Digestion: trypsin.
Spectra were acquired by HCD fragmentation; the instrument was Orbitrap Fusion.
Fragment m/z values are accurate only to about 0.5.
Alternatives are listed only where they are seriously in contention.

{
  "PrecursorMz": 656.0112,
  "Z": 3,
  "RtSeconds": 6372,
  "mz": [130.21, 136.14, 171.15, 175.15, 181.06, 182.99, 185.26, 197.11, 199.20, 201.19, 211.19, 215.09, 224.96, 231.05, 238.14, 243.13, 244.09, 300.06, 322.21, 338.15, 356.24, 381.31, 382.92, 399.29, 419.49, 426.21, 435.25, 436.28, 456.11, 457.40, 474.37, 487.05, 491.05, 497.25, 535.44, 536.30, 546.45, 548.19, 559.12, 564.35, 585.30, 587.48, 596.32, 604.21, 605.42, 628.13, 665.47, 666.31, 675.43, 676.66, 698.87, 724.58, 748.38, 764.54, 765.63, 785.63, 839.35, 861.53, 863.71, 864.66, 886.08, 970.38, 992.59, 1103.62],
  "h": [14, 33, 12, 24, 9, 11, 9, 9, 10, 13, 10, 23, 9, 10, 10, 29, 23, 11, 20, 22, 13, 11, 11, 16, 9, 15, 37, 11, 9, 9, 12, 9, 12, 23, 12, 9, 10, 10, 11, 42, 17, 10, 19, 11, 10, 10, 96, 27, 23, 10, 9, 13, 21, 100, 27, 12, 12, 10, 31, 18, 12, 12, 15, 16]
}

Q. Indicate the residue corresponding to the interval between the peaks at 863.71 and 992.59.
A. The gap comes to 128.88. The residue that fits is glutamate (E), residue mass 129.04.

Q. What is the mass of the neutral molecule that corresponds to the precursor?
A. 1965.012 Da [(m/z − 1.00728) × 3].

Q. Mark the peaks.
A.
136.14 → imm. Y
175.15 → y1
215.09 → a2
243.13 → b2
322.21 → y2
356.24 → b3
382.92 → y6++
435.25 → y3
436.28 → y3 13C
564.35 → y4
665.47 → y5
666.31 → y5 13C
724.58 → y13++
764.54 → y6
765.63 → y6 13C
863.71 → y7
864.66 → y7 13C
992.59 → y8
1103.62 → b10 or y9-H2O

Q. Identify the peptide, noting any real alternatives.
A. {"ELLYGPTAEEVVTEIFR": "high, 99%"}

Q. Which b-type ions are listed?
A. b2 and b3.

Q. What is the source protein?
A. Proline--tRNA ligase (proS, A9W1L5), residues 103 to 119.

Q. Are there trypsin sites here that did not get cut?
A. No missed cleavages.

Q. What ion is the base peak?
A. That's y6 at m/z 764.54, in other words the last 6 residues (VTEIFR), charge 1+.